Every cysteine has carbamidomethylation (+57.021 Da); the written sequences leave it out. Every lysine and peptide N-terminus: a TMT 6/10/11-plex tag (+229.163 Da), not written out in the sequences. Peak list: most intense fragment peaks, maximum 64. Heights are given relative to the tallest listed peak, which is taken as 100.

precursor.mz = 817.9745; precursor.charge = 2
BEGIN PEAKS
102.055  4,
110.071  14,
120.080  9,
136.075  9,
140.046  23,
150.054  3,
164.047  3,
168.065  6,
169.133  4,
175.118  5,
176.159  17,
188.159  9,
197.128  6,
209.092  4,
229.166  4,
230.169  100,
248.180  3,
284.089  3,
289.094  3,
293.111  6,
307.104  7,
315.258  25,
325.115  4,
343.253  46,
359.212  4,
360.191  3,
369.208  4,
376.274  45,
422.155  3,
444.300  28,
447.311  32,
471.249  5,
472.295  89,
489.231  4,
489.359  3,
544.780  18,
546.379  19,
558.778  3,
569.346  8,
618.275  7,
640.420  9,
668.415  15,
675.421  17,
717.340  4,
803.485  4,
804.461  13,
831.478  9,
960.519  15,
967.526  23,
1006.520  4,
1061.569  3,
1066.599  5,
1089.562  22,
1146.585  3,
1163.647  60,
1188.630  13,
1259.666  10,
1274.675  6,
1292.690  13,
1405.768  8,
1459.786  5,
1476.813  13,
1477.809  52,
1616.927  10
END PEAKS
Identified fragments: y1 = 376.274, y2 = 447.311, y3 = 546.379, y4 = 675.421, y5 = 804.461, y6 = 967.526, y7 = 1066.599, y8 = 1163.647, y9 = 1292.690, b1 = 343.253, b2 = 472.295, b3 = 569.346, b4 = 668.415, b5 = 831.478, b6 = 960.519, b7 = 1089.562, b8 = 1188.630, b9 = 1259.666, y9-18 = 1274.675, a1 = 315.258, a2 = 444.300, a4 = 640.420, a5 = 803.485, a7 = 1061.569, internal-PV-28 = 169.133, internal-PV = 197.128, internal-YE = 293.111, internal-PVY = 360.191, internal-YEE = 422.155, internal-EPVY = 489.231, internal-PVYEE = 618.275, internal-PVYEEV = 717.340, imm. E = 102.055, imm. Y = 136.075, intact tag = 230.169
Assignment: LEPVYEEVAK 0.99
Formula: C70[13C]8H125N13[15N]2O22 | Monoisotopic mass: 1633.9333 Da | Intensity explained: 73% | Bonds covered: 9 of 9 | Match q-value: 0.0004 | From protein: Thioredoxin domain-containing protein (NEMVEDRAFT_v1g242699, A7S406) | Protein positions: 58-67 | Order not shown by the fragments: none

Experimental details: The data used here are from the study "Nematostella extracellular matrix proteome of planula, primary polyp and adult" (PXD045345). Sample origin: Nematostella vectensis. Enzymatic digestion was performed using trypsin. Mass spectrometer: Q Exactive.